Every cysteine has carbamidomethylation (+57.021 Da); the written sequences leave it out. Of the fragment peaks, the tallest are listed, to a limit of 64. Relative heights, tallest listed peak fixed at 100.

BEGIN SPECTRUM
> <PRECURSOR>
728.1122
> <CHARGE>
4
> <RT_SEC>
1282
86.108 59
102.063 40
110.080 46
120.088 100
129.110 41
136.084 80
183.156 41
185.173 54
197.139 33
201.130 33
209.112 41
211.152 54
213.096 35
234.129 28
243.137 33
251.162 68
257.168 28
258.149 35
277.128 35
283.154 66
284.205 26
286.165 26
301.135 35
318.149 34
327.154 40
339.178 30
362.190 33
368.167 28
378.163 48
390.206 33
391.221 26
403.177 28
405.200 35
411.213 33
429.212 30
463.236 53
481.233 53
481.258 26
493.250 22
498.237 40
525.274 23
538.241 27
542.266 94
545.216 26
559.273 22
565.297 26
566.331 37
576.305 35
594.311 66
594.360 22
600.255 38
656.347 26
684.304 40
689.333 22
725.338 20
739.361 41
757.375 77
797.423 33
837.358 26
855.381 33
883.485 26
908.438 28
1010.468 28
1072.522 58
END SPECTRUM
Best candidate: HLETLYPIFYTSADSVFQIAAHEEK (very likely, 90%)
Modified residues: none; Calculated monoisotopic mass: 2908.4283 Da; Mass error: -3.0 ppm; Bond coverage: 8 of 24; Species: Helicobacter pylori
Fragment annotation: 405.20: y3, 542.27: y4, 797.42: y7, 463.24: y8(2+), 1072.52: y9, 481.23: b4, 594.31: b5, 757.38: b6, 258.15: y2-H2O, 390.21: y7-H2O(2+), 908.44: y8-NH3, 576.31: b5-H2O, 739.36: b6-H2O

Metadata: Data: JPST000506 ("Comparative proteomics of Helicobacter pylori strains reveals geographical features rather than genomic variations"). Sample details: organism: Helicobacter pylori. The protein sample was treated with trypsin for digestion.